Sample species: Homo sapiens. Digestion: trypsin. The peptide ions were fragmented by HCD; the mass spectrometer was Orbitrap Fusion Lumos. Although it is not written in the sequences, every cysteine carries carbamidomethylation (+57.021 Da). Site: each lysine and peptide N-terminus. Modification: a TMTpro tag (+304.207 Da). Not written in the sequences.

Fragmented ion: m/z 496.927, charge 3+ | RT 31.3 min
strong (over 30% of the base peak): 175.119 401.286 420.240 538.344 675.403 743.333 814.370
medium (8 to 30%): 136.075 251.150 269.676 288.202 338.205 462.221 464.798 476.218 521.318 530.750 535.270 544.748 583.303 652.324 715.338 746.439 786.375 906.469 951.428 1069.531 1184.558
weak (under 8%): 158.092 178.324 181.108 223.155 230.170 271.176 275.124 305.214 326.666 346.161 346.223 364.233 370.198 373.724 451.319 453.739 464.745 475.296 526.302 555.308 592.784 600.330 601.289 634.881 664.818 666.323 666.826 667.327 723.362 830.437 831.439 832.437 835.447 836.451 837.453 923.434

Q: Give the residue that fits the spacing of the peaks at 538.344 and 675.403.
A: It works out to 137.059, which fits histidine (H) (residue mass 137.059).

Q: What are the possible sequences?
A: DYCAHHLIR
Probability: 0.99

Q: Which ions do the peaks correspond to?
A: 538.34 = y(4); 401.29 = y(3); 675.40 = y(5); 814.37 = b(4); 420.24 = b(1); 743.33 = b(3); 175.12 = y(1); 746.44 = y(6); 583.30 = b(2); 269.68 = y(4)++; 906.47 = y(7); 1069.53 = y(8); 288.20 = y(2); 338.21 = y(5)++; 136.08 = Y immonium; 535.27 = y(8)++; 251.15 = internal HL; 951.43 = b(5); 715.34 = a(3); 786.38 = a(4); 544.75 = b(6)++; 476.22 = b(5)++; 521.32 = y(4)-NH3; 923.43 = a(5); 275.12 = internal HH; 223.16 = internal HL-CO; 453.74 = y(7)++; 555.31 = a(2); 601.29 = b(7)++; 364.23 = internal HLI; 271.18 = y(2)-NH3; 158.09 = y(1)-NH3; 305.21 = whole tag; 346.16 = internal AHH; 373.72 = y(6)++

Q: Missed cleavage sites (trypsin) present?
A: No.

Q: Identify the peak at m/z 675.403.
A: The ion y(5) gives the peak at m/z 675.403; it corresponds to the last 5 residues (HHLIR), charge 1+.